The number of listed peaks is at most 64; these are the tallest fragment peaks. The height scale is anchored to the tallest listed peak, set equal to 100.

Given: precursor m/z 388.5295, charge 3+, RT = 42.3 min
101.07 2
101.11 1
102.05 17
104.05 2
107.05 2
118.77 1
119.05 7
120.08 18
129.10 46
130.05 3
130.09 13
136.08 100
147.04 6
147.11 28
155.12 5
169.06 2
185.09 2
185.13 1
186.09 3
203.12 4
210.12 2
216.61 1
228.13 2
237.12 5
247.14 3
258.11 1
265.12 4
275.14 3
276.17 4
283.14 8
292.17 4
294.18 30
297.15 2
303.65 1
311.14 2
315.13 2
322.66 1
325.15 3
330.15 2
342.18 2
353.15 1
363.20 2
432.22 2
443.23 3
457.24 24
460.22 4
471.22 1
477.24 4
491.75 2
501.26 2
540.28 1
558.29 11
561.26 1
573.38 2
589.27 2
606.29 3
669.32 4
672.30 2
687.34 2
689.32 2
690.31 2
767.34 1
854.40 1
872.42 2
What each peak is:
- immonium K, 101.11
- immonium E, 102.05
- immonium F, 120.08
- y1-H2O, 129.10
- y1-NH3, 130.09
- immonium Y, 136.08
- y1, 147.11
- internal AN, 186.09
- internal TY-CO, 237.12
- internal TY, 265.12
- b2-NH3, 275.14
- y2-H2O, 276.17
- internal YF-CO, 283.14
- b2, 292.17
- y2, 294.18
- b5^2, 303.65
- internal YF, 311.14
- internal ANE, 315.13
- b3, 363.20
- internal KANE, 443.23
- y3, 457.24
- b4-NH3, 460.22
- b4, 477.24
- y8-H2O^2, 491.75
- y4-H2O, 540.28
- y4, 558.29
- b5-NH3, 589.27
- b5, 606.29
- y5-H2O, 669.32
- y5, 687.34
- b6-H2O, 689.32
- b6-NH3, 690.31
- y7-H2O, 854.40
- y7, 872.42
First choice: YKANETYFK
Conf.: 99%
Mods: none
Calculated monoisotopic mass: 1162.5659 Da
Mass error: +0.7 ppm
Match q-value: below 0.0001
Neutral mass: 1162.567 Da
Stretches of unproven order: Y1-K2

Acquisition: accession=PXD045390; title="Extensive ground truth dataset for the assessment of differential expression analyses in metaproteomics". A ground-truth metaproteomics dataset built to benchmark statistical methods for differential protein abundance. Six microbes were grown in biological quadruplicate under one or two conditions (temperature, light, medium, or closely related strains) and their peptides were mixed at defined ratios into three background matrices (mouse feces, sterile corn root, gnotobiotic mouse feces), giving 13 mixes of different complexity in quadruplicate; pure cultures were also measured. The protease used was trypsin. Acquired on Orbitrap Exploris 480 with HCD.